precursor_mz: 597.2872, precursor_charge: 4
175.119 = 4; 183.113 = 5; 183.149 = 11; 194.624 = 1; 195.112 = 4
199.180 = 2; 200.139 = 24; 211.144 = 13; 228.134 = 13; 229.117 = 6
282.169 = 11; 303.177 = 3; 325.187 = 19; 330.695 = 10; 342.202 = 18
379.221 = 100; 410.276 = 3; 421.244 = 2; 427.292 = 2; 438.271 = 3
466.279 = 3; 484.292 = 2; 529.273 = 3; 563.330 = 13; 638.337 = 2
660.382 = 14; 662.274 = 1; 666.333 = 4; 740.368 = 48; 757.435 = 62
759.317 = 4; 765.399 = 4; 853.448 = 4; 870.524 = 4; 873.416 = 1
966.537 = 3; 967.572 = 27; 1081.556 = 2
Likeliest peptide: VGAGAGAAPFREVDEISPEDDQR [toss-up, 60%]
Neutral mass: 2385.120 Da
What each peak is:
175.12  y1
200.14  a3
228.13  b3
303.18  y2
662.27  y5
Probable co-eluting peptide: NLPLPPPPPPR [z=2] - b3 325.19, b4 438.27, y4 466.28, y5 563.33, y6 660.38, y7 757.44, y8 870.52, y9 967.57

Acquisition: The biological material was derived from Mus musculus. Proteins were proteolysed with trypsin. The measurements used Q Exactive HF-X as the mass spectrometer and HCD for fragmentation.